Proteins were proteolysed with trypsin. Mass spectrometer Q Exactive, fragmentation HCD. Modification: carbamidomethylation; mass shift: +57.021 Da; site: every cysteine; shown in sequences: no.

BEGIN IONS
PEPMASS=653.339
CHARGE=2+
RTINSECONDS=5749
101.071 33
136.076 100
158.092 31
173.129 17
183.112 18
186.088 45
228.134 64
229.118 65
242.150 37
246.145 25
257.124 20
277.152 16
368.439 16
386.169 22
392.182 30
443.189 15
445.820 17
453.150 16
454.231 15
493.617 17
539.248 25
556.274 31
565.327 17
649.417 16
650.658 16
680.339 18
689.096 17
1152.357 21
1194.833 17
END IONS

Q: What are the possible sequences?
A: NAAEGILDYLQV
Conf.: 0.99

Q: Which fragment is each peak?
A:
- y2, 246.145
- b2, 186.088
- b3, 257.124
- b4, 386.169
- b5, 443.189
- b6, 556.274
- y2-H2O, 228.134
- y2-NH3, 229.118
- b6-NH3, 539.248
- a2, 158.092
- LQ internal, 242.150
- LDY internal, 392.182
- imm. Q, 101.071
- imm. Y, 136.076

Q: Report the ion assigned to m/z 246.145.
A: m/z 246.145 = y2; the last 2 residues (QV), charge 1+.

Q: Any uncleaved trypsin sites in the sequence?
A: No.